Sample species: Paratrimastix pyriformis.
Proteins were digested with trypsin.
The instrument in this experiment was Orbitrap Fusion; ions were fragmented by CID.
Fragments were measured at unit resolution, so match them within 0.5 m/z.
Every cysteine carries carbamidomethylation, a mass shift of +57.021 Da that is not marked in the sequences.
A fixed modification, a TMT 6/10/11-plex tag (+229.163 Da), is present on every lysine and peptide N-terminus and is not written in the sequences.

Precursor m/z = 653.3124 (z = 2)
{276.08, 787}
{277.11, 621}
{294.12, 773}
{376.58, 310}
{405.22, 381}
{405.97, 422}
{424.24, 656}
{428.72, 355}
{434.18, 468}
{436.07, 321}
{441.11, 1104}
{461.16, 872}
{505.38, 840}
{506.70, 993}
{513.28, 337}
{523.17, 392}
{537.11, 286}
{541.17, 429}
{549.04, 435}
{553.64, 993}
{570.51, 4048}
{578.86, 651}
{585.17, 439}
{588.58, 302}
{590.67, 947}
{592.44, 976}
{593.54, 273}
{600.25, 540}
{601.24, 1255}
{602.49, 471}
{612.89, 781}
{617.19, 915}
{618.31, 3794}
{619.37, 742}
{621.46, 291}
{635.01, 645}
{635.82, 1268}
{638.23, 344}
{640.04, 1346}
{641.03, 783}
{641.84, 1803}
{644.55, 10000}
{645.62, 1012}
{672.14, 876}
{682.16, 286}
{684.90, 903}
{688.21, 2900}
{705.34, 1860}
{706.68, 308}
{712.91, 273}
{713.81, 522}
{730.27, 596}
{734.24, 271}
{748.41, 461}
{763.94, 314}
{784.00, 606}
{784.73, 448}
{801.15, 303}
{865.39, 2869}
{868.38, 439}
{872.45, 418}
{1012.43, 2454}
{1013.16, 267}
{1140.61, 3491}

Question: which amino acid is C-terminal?
M (methionine).

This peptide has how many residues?
The peptide is 9 residues long.

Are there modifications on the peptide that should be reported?
Yes. On the peptide: oxidation on M9.

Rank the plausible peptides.
1) GFALSCFQM(ox) (secure)

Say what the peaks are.
644.55 -> parent-H2O^2, 618.31 -> b4, 1140.61 -> b8, 688.21 -> y5, 865.39 -> b6, 1012.43 -> b7, 705.34 -> b5, 601.24 -> y4, 441.11 -> y3, 505.38 -> b3, 276.08 -> y2-H2O, 294.12 -> y2, 619.37 -> b4 13C, 600.25 -> b4-H2O, 434.18 -> b2, 872.45 -> y7

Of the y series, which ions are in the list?
y2, y3, y4, y5 and y7.

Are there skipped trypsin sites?
No, none.

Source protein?
Isocitrate dehydrogenase [NADP] (PAPYR_1538, A0ABQ8USP9), residues 192 to 200.

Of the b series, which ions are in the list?
b2, b3, b4, b5, b6, b7 and b8.